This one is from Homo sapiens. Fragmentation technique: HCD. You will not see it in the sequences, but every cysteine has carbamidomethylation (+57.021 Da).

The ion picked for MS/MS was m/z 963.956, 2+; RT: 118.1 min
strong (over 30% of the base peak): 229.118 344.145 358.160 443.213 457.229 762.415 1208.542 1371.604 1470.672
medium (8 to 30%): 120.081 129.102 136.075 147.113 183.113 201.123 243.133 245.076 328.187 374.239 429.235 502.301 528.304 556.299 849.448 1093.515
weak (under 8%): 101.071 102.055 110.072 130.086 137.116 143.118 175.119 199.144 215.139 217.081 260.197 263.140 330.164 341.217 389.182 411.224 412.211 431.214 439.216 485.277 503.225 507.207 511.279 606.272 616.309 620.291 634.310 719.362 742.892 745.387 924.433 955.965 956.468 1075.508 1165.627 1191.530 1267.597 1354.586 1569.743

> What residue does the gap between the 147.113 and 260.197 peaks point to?
The gap is 113.084, which matches leucine or isoleucine (L/I), residue mass 113.084.

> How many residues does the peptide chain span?
The peptide is 16 residues long.

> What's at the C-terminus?
Lysine [K].

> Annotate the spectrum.
y1 +K: 147.113
y2 +I: 260.197
y3 +N: 374.239
y4 +Q: 502.301
y6 +PY: 762.415
y7 +S: 849.448
y9 +ED: 1093.515
y10 +D: 1208.542
y11 +Y: 1371.604
y12 +V: 1470.672
y13 +V: 1569.743
b2 +ID: 229.118
b3 +E: 358.160
b4 +V: 457.229
b5 +V: 556.299
b6 +Y: 719.362
y1-H2O: 129.102
y1-NH3: 130.086
y4-NH3: 485.277
y6-NH3: 745.387
y9-H2O: 1075.508
y11-NH3: 1354.586
b4-H2O: 439.216
a2: 201.123
a3: 330.164
a4: 429.235
a5: 528.304
internal VV: 199.144
internal DE-CO: 217.081
internal DE: 245.076
internal VY: 263.140
internal EVV: 328.187
internal DEV: 344.145
internal PYQ: 389.182
internal DEVV: 443.213
internal PYQN: 503.225
internal VYDE: 507.207
internal PYQNI: 616.309
Q immonium: 101.071
E immonium: 102.055
Y immonium: 136.075

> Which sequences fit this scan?
IDEVVYDEDSPYQNIK, probability 99%

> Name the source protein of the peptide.
Spermine synthase (SMS, P52788), residues 136 to 151.

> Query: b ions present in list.
b2, b3, b4, b5 and b6.

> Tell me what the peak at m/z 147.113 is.
m/z 147.113: y1, the last residue (K), charge 1+.